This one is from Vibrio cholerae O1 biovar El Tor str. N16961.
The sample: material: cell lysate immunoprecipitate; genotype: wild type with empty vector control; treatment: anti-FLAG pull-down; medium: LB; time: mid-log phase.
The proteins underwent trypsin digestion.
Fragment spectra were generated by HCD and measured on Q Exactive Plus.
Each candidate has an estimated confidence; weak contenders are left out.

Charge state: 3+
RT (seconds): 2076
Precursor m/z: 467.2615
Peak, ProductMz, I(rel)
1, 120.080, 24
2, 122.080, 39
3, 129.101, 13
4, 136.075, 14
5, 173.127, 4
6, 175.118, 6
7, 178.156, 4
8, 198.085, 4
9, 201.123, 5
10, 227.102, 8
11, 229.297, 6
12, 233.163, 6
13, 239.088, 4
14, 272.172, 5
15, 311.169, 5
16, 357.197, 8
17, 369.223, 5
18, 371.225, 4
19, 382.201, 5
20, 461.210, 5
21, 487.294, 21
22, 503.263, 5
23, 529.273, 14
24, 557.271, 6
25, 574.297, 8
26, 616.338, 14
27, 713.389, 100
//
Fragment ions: y1+ +R = 175.118, y4+ +LAQ = 487.294, y5+ +E = 616.338, y6+ +P = 713.389, y6++ = 357.197, b5+ = 503.263, b6+ +A = 574.297, b6-NH3+ = 557.271, a2+ = 233.163, PE internal = 227.102, Imm-F = 120.080
Assignment: LFAGNAIPELAQR
How sure: 99%
Formula: C63H102N18O18 | Theoretical neutral mass: 1398.7619 Da | Explained intensity: 60% | Bond coverage: 6 of 12 | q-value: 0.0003 | Protein: Ribose-phosphate pyrophosphokinase (prs, Q9KQ22) | Location: 6-18 | Protein's organism: Vibrio cholerae | Order taken from the database: L1-N5, L10-Q12